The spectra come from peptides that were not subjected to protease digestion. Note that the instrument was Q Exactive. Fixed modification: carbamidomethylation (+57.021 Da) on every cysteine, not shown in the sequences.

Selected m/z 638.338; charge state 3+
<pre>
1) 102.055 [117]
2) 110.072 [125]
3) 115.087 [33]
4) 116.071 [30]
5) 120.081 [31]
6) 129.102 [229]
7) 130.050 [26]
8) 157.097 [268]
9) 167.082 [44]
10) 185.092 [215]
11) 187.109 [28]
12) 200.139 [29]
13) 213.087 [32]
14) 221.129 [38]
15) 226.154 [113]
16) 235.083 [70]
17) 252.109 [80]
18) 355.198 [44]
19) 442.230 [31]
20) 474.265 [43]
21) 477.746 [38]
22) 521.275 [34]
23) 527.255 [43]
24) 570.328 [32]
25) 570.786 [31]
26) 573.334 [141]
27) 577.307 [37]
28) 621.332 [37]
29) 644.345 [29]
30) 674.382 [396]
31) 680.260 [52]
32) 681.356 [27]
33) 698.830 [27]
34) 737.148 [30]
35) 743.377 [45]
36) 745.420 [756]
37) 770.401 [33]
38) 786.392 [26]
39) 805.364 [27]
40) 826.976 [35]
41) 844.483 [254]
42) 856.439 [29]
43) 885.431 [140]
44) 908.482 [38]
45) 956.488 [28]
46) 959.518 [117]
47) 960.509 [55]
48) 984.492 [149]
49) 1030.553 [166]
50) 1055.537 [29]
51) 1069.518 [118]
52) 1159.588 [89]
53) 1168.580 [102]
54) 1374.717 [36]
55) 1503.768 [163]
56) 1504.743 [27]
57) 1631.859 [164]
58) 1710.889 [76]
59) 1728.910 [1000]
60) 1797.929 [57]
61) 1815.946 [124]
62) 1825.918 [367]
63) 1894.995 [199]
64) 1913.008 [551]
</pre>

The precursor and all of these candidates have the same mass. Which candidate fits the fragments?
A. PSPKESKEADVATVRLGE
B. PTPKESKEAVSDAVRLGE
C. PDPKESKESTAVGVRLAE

The answer is A.

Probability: 0.99
Peaks accounted for:
- imm(E), 102.055
- y1-H2O, 130.050
- a2, 157.097
- b2-H2O, 167.082
- b2, 185.092
- PK internal, 226.154
- PKE internal, 355.198
- b8(2+), 442.230
- y4, 474.265
- b9(2+), 477.746
- b5-H2O, 521.275
- PKESK internal, 570.328
- y5, 573.334
- y12(2+), 644.345
- y6, 674.382
- y14-H2O(2+), 743.377
- y7, 745.420
- y8, 844.483
- y16-NH3(2+), 856.439
- y17(2+), 908.482
- y9, 959.518
- y10, 1030.553
- b10, 1069.518
- y11, 1159.588
- b11, 1168.580
- y13, 1374.717
- y14, 1503.768
- y15, 1631.859
- y16-H2O, 1710.889
- y16, 1728.910
- y17-H2O, 1797.929
- y17, 1815.946
- p, 1913.008